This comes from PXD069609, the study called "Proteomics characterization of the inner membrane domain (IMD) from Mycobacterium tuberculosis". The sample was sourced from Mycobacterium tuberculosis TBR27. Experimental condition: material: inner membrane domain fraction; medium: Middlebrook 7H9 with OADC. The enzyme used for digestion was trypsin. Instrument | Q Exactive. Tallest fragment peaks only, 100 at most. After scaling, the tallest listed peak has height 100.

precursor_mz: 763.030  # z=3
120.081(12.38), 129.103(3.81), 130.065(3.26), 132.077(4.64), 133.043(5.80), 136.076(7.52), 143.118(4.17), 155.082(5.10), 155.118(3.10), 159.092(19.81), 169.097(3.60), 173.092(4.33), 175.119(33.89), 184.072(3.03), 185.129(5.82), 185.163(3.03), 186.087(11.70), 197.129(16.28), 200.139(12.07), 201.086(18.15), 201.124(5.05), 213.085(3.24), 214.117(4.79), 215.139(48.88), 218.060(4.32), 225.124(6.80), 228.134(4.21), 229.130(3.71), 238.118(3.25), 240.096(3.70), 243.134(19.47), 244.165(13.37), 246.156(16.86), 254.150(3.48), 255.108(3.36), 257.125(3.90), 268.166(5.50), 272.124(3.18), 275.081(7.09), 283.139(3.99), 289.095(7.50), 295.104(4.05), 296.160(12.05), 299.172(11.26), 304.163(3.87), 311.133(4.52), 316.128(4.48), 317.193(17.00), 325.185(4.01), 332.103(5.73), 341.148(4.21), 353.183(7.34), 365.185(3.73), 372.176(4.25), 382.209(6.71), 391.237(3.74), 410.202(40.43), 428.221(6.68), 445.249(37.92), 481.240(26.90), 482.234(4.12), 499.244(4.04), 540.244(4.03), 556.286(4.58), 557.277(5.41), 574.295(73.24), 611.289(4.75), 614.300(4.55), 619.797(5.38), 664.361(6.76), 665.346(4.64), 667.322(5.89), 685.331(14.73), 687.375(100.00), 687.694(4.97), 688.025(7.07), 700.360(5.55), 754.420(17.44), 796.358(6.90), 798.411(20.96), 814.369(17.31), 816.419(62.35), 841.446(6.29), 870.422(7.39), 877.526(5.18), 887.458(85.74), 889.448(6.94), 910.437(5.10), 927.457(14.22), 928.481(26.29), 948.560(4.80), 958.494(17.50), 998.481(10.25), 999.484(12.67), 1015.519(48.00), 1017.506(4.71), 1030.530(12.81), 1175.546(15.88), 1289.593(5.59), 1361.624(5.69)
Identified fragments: 133.043 -> C(cam) immonium; 159.092 -> W immonium; 173.092 -> int(AE-CO); 175.119 -> y1; 185.129 -> int(LA); 186.087 -> int(AN); 201.086 -> int(AE); 215.139 -> a2; 218.060 -> int(C(+57.02)G); 225.124 -> b2-H2O; 229.130 -> y2-NH3; 243.134 -> b2; 246.156 -> y2; 257.125 -> int(AGGA); 272.124 -> int(AAE); 275.081 -> int(NC(+57.02)); 289.095 -> int(C(+57.02)GA); 296.160 -> b3-H2O; 299.172 -> int(LAN); 316.128 -> int(WE); 317.193 -> y3; 332.103 -> int(NC(+57.02)G); 353.183 -> b4-H2O; 372.176 -> int(EIE); 410.202 -> b5-H2O; 445.249 -> y4; 481.240 -> b6-H2O; 499.244 -> b6; 556.286 -> y5-H2O; 574.295 -> y5; 667.322 -> b7-H2O; 685.331 -> b7; 687.375 -> y6; 796.358 -> b8-H2O; 798.411 -> y7-H2O; 814.369 -> b8; 816.419 -> y7; 870.422 -> y8-NH3; 887.458 -> y8; 927.457 -> b9; 958.494 -> y9; 998.481 -> b10; 999.484 -> b10 M+1; 1015.519 -> y10; 1175.546 -> y11; 1289.593 -> y12
Top hit: ELAGGAWELANC(+57.02)GAAEIEQAAR (99%)
Mods: carbamidomethylation on C12
Molecular formula: C96H151N29O34S
Share of listed intensity explained: 74%
Bonds covered: 17 of 21
Source protein: Ribonuclease VapC26 (vapC26, O53779)
Position in protein: 62-83
Organism: Mycobacterium tuberculosis
Residues the ladder does not order: E1-L2, A3-A6